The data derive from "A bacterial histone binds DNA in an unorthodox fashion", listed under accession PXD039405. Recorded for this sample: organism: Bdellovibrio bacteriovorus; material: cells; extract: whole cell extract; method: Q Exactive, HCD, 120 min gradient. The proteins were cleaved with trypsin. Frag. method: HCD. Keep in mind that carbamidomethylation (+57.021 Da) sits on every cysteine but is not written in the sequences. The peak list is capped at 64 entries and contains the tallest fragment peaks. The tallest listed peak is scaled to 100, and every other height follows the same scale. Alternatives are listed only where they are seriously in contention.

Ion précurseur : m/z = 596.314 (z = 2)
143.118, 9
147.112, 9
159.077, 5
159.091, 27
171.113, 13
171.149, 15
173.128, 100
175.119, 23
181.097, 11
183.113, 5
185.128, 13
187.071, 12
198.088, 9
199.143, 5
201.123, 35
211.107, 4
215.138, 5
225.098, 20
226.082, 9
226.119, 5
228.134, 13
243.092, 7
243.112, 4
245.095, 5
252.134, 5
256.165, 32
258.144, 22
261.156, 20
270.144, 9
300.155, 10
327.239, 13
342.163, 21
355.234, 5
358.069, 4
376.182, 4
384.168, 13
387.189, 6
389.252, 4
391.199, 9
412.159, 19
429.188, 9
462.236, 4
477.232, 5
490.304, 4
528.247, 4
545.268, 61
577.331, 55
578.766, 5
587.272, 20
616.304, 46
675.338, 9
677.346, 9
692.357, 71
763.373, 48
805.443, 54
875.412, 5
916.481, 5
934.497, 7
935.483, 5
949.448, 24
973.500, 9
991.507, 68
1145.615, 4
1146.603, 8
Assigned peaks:
- internal LG-CO, 143.118
- internal GE-CO, 159.077
- internal LG, 171.113
- a2, 173.128
- y1, 175.119
- b2-H2O, 183.113
- internal GE, 187.071
- b2, 201.123
- internal TL, 215.138
- b3, 258.144
- internal LGE, 300.155
- b4, 387.189
- y3, 389.252
- y4, 490.304
- y5, 577.331
- y6-NH3, 675.338
- y6, 692.357
- y7, 805.443
- y8-H2O, 916.481
- y8, 934.497
- y9-H2O, 973.500
- y9, 991.507
Peptide: SLGELN[Deamidated]STLTR
Reliability: very high, 99%
Mods: deamidation on N6
Elemental formula: C49H86N14O20
Calculated monoisotopic mass: 1190.6143 Da
Taxon: Bdellovibrio bacteriovorus
Stretches of unproven order: S1-L2, L9-T10